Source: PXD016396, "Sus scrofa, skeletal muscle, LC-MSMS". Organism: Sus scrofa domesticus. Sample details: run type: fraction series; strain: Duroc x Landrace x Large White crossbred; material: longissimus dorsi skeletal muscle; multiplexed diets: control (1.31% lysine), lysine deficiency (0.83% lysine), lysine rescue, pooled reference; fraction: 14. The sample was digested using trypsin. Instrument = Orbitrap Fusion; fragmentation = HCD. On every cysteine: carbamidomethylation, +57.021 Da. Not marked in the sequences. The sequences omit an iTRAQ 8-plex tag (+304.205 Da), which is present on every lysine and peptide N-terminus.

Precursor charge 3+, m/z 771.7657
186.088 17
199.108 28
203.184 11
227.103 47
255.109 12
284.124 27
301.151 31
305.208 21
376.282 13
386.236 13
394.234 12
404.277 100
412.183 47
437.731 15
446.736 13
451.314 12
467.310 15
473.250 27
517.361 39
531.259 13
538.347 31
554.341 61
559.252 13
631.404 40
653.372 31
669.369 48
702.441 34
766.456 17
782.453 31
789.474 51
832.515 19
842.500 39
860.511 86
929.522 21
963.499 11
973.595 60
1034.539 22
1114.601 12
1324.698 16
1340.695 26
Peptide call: VLNASAIPEGQYIDSK, 0.99
Modified residues: only the fixed ones
Elemental formula: C89[13C]14H169N25[15N]2O32
Precursor mass error: -3.7 ppm
Intensity explained: 67%
Cleavages seen: 13 of 15
Residues the ladder does not order: P8-E9, G10-Q11
Interpreted peaks:
451.314 → y1
538.347 → y2
653.372 → y3
766.456 → y4
929.522 → y5
1114.601 → y7
1340.695 → y9
404.277 → b1
517.361 → b2
631.404 → b3
702.441 → b4
789.474 → b5
860.511 → b6
973.595 → b7
842.500 → b6-H2O
376.282 → a1
832.515 → a6
186.088 → internal NA
199.108 → internal PE-CO
227.103 → internal PE
284.124 → internal PEG
412.183 → internal PEGQ